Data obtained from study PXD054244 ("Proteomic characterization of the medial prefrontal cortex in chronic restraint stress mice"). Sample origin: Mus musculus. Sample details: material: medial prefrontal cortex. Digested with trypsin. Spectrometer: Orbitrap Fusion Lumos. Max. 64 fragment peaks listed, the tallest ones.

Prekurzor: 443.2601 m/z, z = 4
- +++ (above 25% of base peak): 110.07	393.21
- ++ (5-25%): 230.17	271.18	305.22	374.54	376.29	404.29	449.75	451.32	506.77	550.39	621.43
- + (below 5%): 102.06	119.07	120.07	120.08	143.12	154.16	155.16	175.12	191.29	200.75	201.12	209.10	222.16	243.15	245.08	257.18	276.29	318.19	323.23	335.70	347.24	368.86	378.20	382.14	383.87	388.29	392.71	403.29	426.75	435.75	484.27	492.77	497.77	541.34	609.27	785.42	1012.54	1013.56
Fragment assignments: 110.07 immonium H, 393.21 b4(2+), 404.29 b1, 451.32 y1, 550.39 y2, 305.22 whole tag, 271.18 b2(2+), 506.77 b6(2+), 449.75 b5(2+), 621.43 y3, 376.29 a1, 541.34 b2, 383.87 b7(3+), 335.70 b3(2+), 785.42 b4, 497.77 b6-18(2+), 1012.54 b6, 102.06 immonium E, 382.14 int HED, 245.08 int ED
Peptide candidates:
1. (+304.21)-VHEDLNHAVK(+304.21) (prob. 0.99)
Calculated monoisotopic mass: 1769.0081 Da | Error: +1.8 ppm | Explained intensity: 76% | Bonds covered: 9 of 9 | Protein match: ubiquitinyl hydrolase 1 (Usp31, E9Q6Y8) | Position in protein: 235-244 | Observed mass: 1769.011 Da